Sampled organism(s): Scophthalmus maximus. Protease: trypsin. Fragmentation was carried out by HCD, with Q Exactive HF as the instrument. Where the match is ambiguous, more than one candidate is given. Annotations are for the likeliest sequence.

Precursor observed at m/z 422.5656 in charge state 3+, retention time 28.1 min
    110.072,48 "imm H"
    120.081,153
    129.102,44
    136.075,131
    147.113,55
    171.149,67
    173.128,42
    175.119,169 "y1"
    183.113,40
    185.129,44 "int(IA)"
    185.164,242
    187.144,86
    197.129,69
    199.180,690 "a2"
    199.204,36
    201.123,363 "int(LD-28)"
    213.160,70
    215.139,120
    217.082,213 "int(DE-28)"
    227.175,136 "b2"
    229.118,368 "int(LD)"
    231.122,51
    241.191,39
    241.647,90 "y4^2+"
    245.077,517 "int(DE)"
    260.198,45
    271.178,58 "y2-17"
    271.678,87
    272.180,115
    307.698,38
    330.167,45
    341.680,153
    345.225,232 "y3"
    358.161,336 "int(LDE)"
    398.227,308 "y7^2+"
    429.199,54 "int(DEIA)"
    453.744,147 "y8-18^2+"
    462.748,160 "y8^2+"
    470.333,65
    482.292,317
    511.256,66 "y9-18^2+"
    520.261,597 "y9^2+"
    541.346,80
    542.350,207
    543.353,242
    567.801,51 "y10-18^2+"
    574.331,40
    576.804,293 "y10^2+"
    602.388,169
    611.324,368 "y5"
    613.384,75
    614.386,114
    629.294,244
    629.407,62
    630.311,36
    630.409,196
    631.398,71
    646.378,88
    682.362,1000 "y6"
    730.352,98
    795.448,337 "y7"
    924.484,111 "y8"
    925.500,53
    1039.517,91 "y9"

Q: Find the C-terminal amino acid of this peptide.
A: Arginine, written R.

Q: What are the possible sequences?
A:
1. ILDEIAEHGIR (near certain)